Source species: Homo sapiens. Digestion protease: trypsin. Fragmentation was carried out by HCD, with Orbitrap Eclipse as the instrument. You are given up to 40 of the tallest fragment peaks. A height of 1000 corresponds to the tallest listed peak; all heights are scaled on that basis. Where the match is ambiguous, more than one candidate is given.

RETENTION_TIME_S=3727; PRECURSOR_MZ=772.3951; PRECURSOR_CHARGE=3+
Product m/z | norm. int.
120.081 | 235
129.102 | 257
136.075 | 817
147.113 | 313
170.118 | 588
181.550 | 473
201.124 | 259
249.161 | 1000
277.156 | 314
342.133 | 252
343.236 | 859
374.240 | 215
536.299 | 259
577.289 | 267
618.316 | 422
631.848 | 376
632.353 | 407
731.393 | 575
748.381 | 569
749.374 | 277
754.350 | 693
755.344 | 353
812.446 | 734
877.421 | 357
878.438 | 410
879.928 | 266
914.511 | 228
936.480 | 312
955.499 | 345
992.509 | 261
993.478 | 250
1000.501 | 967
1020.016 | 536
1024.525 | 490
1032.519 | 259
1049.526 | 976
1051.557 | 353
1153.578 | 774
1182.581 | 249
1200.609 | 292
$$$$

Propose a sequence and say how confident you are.
YLPRPANPDEIGNFIDENLK
Est. probability: 99%

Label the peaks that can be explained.
* 147.113 = y1+
* 374.240 = y3+
* 618.316 = y5+
* 731.393 = y6+
* 992.509 = y8+
* 1049.526 = y9+
* 1020.016 = y18++
* 277.156 = b2+
* 812.446 = b7+
* 1024.525 = b9+
* 1153.578 = b10+
* 577.289 = b10++
* 129.102 = y1-H2O+
* 1032.519 = y9-NH3+
* 249.161 = a2+
* 342.133 = int(PDE)
* 536.299 = int(PRPAN)
* 120.081 = immonium F
* 136.075 = immonium Y

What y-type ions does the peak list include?
y1, y3, y5, y6, y8, y9 and y18.

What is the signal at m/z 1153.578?
The ion at m/z 1153.578 is b10+, corresponding to the first 10 residues (YLPRPANPDE), charge 1+.